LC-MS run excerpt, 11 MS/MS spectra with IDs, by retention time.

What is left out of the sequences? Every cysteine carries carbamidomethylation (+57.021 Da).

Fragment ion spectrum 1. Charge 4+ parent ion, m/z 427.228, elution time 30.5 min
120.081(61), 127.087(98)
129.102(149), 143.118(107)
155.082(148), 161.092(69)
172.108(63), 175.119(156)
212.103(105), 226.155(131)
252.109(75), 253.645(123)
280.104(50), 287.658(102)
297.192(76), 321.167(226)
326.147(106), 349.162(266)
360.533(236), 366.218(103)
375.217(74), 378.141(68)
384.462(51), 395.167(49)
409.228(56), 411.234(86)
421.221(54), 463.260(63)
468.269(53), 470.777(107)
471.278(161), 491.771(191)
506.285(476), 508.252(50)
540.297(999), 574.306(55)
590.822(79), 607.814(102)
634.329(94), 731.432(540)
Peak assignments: 127.087 (internal GP-CO), 155.082 (internal GP), 175.119 (y1), 212.103 (internal GGP), 226.155 (internal PK), 252.109 (internal GGH), 253.645 (y4²⁺), 326.147 (b5), 349.162 (internal PGGH), 360.533 (y10³⁺), 366.218 (y6²⁺), 384.462 (y15⁴⁺), 409.228 (y3), 421.221 (b6-H2O), 463.260 (y8²⁺), 491.771 (y9²⁺), 506.285 (y4), 508.252 (b7-H2O), 540.297 (y10²⁺), 574.306 (internal PGGHPK), 590.822 (y11²⁺), 731.432 (y6)
Call: GGGPGLSTPGGHPKPPHR
Chance of being right: 0.99
Next best: none
Explained intensity: 71% | Bonds covered: 10 of 17 | From protein: Splicing factor, proline- and glutamine-rich (SFPQ, P23246) | Measured neutral mass: 1704.883 Da

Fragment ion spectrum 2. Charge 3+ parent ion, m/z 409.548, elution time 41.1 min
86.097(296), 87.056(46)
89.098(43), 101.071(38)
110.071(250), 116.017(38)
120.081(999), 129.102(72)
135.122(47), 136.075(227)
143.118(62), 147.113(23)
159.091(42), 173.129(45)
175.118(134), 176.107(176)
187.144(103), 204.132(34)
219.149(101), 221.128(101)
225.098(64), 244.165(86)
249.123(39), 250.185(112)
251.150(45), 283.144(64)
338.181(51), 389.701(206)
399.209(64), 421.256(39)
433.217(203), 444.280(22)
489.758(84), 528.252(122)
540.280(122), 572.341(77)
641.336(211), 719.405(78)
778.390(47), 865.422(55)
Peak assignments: 86.097 (Imm-L/I), 110.071 (Imm-H), 120.081 (Imm-F), 175.118 (y1), 221.128 (a2), 225.098 (internal SH), 249.123 (b2), 251.150 (internal HL), 338.181 (internal LSH), 389.701 (y6²⁺), 399.209 (y3), 433.217 (y7²⁺), 489.758 (y8²⁺), 528.252 (y4), 540.280 (y9²⁺), 641.336 (y5), 778.390 (y6), 865.422 (y7)
Call: FTLSHLESHR
Chance of being right: 0.99
Next best: none
Explained intensity: 66% | Bonds covered: 8 of 9 | From protein: BOS complex subunit NCLN (NCLN, Q969V3) | Measured neutral mass: 1225.622 Da

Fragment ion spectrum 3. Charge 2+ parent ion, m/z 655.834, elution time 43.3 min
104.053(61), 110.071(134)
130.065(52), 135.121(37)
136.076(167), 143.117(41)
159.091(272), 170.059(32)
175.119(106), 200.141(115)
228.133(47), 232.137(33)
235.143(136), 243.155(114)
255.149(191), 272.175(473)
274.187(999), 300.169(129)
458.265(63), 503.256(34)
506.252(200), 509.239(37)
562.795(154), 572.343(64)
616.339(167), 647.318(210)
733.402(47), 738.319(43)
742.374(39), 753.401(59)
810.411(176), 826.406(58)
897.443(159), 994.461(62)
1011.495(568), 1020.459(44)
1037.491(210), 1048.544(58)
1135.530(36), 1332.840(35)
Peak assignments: 110.071 (Imm-H), 159.091 (Imm-W), 175.119 (y1), 200.141 (internal LN-CO), 228.133 (internal LN), 272.175 (a2), 274.187 (y2), 300.169 (b2), 503.256 (y4), 506.252 (y9²⁺), 562.795 (y10²⁺), 616.339 (y5), 647.318 (p-NH3²⁺), 753.401 (y6), 810.411 (y7), 897.443 (y8), 994.461 (y9-NH3), 1011.495 (y9), 1020.459 (b9-NH3), 1037.491 (b9)
Call: WLNSGHINDVR
Chance of being right: 0.99
Next best: none
Explained intensity: 76% | Bonds covered: 9 of 10 | From protein: Protein phosphatase 1 regulatory subunit 12A (PPP1R12A, O14974) | Measured neutral mass: 1309.653 Da

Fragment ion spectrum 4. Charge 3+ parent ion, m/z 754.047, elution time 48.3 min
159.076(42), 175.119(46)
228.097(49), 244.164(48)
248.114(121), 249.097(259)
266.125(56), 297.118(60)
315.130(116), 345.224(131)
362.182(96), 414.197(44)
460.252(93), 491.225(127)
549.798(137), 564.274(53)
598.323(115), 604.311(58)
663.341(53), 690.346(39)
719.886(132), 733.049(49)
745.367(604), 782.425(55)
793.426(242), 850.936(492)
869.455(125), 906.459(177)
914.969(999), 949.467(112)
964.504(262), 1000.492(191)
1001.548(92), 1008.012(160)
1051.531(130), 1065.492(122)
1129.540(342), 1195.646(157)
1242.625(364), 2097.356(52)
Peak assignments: 159.076 (b2), 175.119 (y1), 228.097 (b3-H2O), 315.130 (b4-H2O), 414.197 (b5-H2O), 549.798 (y10²⁺), 564.274 (y5), 598.323 (y11²⁺), 663.341 (y6), 719.886 (y13²⁺), 793.426 (y14²⁺), 850.936 (y15²⁺), 906.459 (y16-NH3²⁺), 914.969 (y16²⁺), 964.504 (y17²⁺), 1001.548 (y9), 1008.012 (y18²⁺), 1051.531 (y19²⁺), 1065.492 (b10), 1195.646 (y11)
Call: ASSSVQDFSRPPPQLVSTSNR
Chance of being right: 0.99
Next best: none
Explained intensity: 55% | Bonds covered: 13 of 20 | From protein: LIM domain only protein 7 (LMO7, Q8WWI1) | Measured neutral mass: 2259.119 Da

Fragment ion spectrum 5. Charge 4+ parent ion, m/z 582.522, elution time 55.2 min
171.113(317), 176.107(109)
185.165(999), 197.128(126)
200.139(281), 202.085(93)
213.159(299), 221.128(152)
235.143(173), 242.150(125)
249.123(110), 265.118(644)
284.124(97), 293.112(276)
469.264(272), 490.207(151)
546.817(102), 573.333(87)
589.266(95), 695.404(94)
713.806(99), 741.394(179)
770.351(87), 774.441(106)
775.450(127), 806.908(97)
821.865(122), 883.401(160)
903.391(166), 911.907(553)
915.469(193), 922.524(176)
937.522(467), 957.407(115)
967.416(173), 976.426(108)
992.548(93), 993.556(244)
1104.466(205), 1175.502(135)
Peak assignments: 171.113 (internal GL), 185.165 (a2), 213.159 (b2), 265.118 (internal YE-CO), 284.124 (internal EGP), 293.112 (internal YE), 490.207 (y4), 589.266 (y15³⁺), 713.806 (y12²⁺), 770.351 (y13²⁺), 883.401 (y15²⁺), 903.391 (y16-NH3²⁺), 911.907 (y16²⁺), 957.407 (y8), 967.416 (y17-H2O²⁺), 976.426 (y17²⁺), 1104.466 (y9), 1175.502 (y10)
Call: IVYEGPELNHAFGLCHHGNY
Chance of being right: 0.99
Next best: none
Explained intensity: 57% | Bonds covered: 10 of 19 | From protein: Prolow-density lipoprotein receptor-related protein 1 (LRP1, Q07954) | Measured neutral mass: 2326.059 Da

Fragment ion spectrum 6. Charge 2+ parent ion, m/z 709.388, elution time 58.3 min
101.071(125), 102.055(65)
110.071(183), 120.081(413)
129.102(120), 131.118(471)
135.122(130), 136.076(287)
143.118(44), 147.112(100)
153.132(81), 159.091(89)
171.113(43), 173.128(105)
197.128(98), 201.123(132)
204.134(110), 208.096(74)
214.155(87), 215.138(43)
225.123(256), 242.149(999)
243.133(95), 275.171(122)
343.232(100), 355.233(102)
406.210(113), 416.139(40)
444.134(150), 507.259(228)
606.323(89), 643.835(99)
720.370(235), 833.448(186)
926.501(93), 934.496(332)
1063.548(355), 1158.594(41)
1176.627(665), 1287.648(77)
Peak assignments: 101.071 (Imm-Q), 102.055 (Imm-E), 129.102 (y1-H2O), 147.112 (y1), 173.128 (internal VT-CO), 197.128 (internal TI-H2O), 201.123 (internal VT), 204.134 (y2), 214.155 (a2), 215.138 (internal TI), 225.123 (b2-NH3), 242.149 (b2), 243.133 (internal LE), 275.171 (y3), 355.233 (b3), 406.210 (y4), 507.259 (y5), 606.323 (y6), 643.835 (y12-H2O²⁺), 720.370 (y7), 833.448 (y8), 934.496 (y9), 1063.548 (y10), 1176.627 (y11), 1287.648 (y12-NH3)
Call: LQLETINVTMAGK
Chance of being right: 0.99
Next best: none
Explained intensity: 69% | Bonds covered: 11 of 12 | From protein: ATP-dependent DNA helicase Q1 (RECQL, P46063) | Measured neutral mass: 1416.761 Da

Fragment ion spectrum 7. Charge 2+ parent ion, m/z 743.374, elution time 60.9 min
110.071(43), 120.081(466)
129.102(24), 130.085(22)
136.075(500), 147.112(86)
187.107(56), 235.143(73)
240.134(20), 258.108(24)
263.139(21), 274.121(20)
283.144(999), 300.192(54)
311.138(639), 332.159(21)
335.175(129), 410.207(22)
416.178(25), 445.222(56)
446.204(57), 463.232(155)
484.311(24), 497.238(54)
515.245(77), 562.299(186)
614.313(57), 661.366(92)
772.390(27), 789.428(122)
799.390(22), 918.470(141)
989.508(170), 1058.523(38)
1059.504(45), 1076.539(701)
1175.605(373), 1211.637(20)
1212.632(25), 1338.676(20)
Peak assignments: 120.081 (Imm-F), 129.102 (y1-H2O), 130.085 (y1-NH3), 136.075 (Imm-Y), 147.112 (y1), 187.107 (internal VS), 235.143 (internal YV-CO), 258.108 (internal EQ), 263.139 (internal YV), 283.144 (a2), 311.138 (b2), 335.175 (y3), 410.207 (b3), 416.178 (internal SAEQ), 445.222 (y4-H2O), 446.204 (y4-NH3), 463.232 (y4), 497.238 (b4), 562.299 (y5), 661.366 (y6), 789.428 (y7), 918.470 (y8), 989.508 (y9), 1058.523 (y10-H2O), 1059.504 (y10-NH3), 1076.539 (y10), 1175.605 (y11), 1338.676 (y12)
Call: FYVSAEQVVQGMK
Chance of being right: 0.99
Next best: none
Explained intensity: 93% | Bonds covered: 11 of 12 | From protein: Thioredoxin domain-containing protein 12 (TXNDC12, O95881) | Measured neutral mass: 1484.733 Da

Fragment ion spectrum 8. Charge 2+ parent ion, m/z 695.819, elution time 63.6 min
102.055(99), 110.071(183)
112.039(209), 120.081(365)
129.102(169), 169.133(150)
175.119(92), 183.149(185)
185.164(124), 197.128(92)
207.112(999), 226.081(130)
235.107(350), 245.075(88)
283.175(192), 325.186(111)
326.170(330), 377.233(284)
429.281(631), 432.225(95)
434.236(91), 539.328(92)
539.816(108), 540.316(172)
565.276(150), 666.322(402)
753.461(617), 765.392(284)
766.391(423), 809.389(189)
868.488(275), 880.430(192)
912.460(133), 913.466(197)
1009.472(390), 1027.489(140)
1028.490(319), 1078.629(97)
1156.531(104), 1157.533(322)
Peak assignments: 102.055 (Imm-E), 120.081 (Imm-F), 175.119 (y1), 207.112 (a2), 235.107 (b2), 434.236 (y4), 565.276 (y5), 666.322 (y6), 765.392 (y7), 912.460 (y8), 1009.472 (y9-H2O), 1027.489 (y9), 1156.531 (y10)
Call: SFEDFVTMTASR
Chance of being right: 0.99
Next best: none
Explained intensity: 38% | Bonds covered: 8 of 11 | From protein: Peflin (PEF1, Q9UBV8) | Measured neutral mass: 1389.623 Da

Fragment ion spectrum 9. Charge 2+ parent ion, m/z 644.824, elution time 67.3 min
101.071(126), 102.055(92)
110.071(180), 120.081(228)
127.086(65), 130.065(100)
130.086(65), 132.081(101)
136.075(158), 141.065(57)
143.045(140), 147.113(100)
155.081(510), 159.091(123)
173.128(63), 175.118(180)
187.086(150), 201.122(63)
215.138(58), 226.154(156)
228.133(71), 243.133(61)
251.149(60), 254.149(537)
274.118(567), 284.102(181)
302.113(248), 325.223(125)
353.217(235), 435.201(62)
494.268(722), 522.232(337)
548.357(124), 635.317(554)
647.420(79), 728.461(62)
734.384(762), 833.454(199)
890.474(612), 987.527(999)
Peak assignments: 102.055 (Imm-E), 127.086 (internal PG-CO), 155.081 (internal PG), 159.091 (Imm-W), 173.128 (internal LS-CO), 175.118 (y1), 201.122 (internal LS), 254.149 (internal PGV), 274.118 (a2), 284.102 (b2-H2O), 302.113 (b2), 353.217 (internal PGVV), 435.201 (y3), 494.268 (y9²⁺), 522.232 (y4), 635.317 (y5), 734.384 (y6), 833.454 (y7), 890.474 (y8), 987.527 (y9)
Call: DWPGVVLSMER
Chance of being right: 0.99
Next best: none
Explained intensity: 76% | Bonds covered: 8 of 10 | From protein: Prolyl 3-hydroxylase 1 (P3H1, Q32P28) | Measured neutral mass: 1287.633 Da

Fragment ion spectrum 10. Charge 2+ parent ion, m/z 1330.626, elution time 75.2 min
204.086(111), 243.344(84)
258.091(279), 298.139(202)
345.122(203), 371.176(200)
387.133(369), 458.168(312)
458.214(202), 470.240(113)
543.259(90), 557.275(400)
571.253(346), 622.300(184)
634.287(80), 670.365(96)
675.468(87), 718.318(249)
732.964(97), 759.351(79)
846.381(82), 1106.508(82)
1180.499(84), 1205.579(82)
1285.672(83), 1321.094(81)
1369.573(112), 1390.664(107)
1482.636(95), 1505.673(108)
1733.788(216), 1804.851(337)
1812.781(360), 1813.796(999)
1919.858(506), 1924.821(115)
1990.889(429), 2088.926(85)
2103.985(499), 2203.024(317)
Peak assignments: 258.091 (internal PC), 345.122 (b3), 371.176 (internal PCI), 458.214 (b4), 557.275 (b5), 622.300 (y5), 670.365 (b6), 759.351 (y6), 1106.508 (y9), 1205.579 (y10), 1390.664 (y12), 1505.673 (y13), 1733.788 (y15), 1804.851 (y16), 1813.796 (b17-NH3), 1919.858 (y17), 1990.889 (y18), 2103.985 (y19), 2203.024 (y20)
Call: SPCIVLADADLDNAVEFAHHGVFY
Chance of being right: 0.99
Next best: none
Explained intensity: 62% | Bonds covered: 13 of 23 | From protein: Aldehyde dehydrogenase 1A1 (ALDH1A1, P00352) | Measured neutral mass: 2659.237 Da

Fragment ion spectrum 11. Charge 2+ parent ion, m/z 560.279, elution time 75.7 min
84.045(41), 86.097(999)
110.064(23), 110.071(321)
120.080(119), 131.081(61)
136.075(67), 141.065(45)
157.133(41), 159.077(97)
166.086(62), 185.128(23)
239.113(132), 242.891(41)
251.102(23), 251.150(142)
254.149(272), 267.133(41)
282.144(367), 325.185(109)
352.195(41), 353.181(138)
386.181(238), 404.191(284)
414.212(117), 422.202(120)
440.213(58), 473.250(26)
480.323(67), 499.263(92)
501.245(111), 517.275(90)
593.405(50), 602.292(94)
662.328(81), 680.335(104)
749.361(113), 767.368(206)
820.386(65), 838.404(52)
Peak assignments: 84.045 (a1), 86.097 (Imm-L/I), 110.071 (Imm-H), 120.080 (Imm-F), 131.081 (internal AS-CO), 136.075 (Imm-Y), 141.065 (a2), 157.133 (internal LA-CO), 159.077 (internal AS), 166.086 (y1), 185.128 (internal LA), 239.113 (internal HT), 251.102 (internal SY), 251.150 (internal LH), 254.149 (a3), 267.133 (y2), 282.144 (b3), 325.185 (a4), 352.195 (internal LHT), 353.181 (b4), 386.181 (y3-H2O), 404.191 (y3), 414.212 (internal YLH), 422.202 (b5-H2O), 440.213 (b5), 499.263 (y4-H2O), 501.245 (internal SYLH), 517.275 (y4), 662.328 (y5-H2O), 680.335 (y5), 749.361 (y6-H2O), 767.368 (y6), 838.404 (y7)
Call: [Gln->pyro-Glu]-QGLASYLHTF
Chance of being right: 0.99
Next best: none
Explained intensity: 93% | Bonds covered: 7 of 9 | From protein: Aminopeptidase N (ANPEP, P15144) | Measured neutral mass: 1118.543 Da

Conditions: Sample species: Homo sapiens. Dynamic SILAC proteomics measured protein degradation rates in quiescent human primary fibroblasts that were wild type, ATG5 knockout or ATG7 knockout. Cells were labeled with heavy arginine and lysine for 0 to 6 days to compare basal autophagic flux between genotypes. How were the ions fragmented? By HCD.